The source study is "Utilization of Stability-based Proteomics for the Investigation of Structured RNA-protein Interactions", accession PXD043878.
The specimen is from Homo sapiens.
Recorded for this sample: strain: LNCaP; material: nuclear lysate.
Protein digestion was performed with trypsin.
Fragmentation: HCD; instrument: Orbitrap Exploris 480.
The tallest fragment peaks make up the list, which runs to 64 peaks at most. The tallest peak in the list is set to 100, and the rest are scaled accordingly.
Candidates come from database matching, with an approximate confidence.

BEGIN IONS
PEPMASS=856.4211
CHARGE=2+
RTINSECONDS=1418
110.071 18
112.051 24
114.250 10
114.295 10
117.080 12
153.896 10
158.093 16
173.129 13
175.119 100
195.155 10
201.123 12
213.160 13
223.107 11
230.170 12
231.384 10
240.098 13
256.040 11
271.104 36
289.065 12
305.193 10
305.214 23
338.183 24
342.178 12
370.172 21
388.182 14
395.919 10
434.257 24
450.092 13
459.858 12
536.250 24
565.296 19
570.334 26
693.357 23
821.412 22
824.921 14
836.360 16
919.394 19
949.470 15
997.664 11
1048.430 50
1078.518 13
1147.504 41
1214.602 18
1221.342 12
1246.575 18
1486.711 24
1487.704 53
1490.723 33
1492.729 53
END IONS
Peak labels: 175.119 y_1; 434.257 b_1; 565.296 b_2; 693.357 b_3; 821.412 b_4; 949.470 b_5; 1078.518 b_6; 158.093 y_1-NH3; 570.334 y_5-CH4SO; 1214.602 y_10-CH4SO; 305.214 cleaved tag
Top candidate: [TMTpro]-EMQQQELAQM[Oxidation]R, almost certain, 99%
Mods: a TMTpro tag on the N-terminus and oxidation on M10
Formula: C63[13C]7H119N19[15N]2O24S2
Mass error: -4.5 ppm
Cleavages seen: 7 of 10
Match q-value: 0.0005
Measured neutral mass: 1710.828 Da